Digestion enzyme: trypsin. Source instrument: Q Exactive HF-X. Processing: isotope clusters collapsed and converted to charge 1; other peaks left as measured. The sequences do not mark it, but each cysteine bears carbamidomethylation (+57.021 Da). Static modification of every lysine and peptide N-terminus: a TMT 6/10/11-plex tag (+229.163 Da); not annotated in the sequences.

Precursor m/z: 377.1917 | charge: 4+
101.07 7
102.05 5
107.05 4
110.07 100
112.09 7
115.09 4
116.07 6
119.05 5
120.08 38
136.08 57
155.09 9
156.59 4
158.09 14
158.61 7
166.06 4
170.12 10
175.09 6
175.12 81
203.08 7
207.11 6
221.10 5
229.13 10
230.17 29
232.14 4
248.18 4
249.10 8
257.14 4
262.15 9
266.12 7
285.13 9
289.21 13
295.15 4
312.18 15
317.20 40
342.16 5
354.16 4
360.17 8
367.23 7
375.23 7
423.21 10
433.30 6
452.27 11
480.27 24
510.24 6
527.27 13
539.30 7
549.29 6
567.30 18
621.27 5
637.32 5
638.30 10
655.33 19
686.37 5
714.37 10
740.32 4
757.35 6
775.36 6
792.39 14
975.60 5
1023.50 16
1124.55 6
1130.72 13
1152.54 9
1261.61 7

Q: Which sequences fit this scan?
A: SYSFHQSQHR (99%)

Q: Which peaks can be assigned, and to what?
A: imm. Q = 101.07, imm. H = 110.07, imm. R-17 = 112.09, imm. F = 120.08, imm. Y = 136.08, y2^2 = 156.59, y1-17 = 158.09, y1 = 175.12, cleaved tag = 230.17, internal FH-28 = 257.14, internal HQ = 266.12, internal FH = 285.13, a1 = 289.21, y2-17 = 295.15, y2 = 312.18, b1 = 317.20, y3-17 = 423.21, a2 = 452.27, b2 = 480.27, y4-17 = 510.24, y4 = 527.27, a3 = 539.30, b3-18 = 549.29, b3 = 567.30, y5-18 = 637.32, y5-17 = 638.30, y5 = 655.33, a4 = 686.37, b4 = 714.37, y6-17 = 775.36, y6 = 792.39

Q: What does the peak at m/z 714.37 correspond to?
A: The peak at m/z 714.37 is the ion b4, which here means the first 4 residues (SYSF), charge 1+.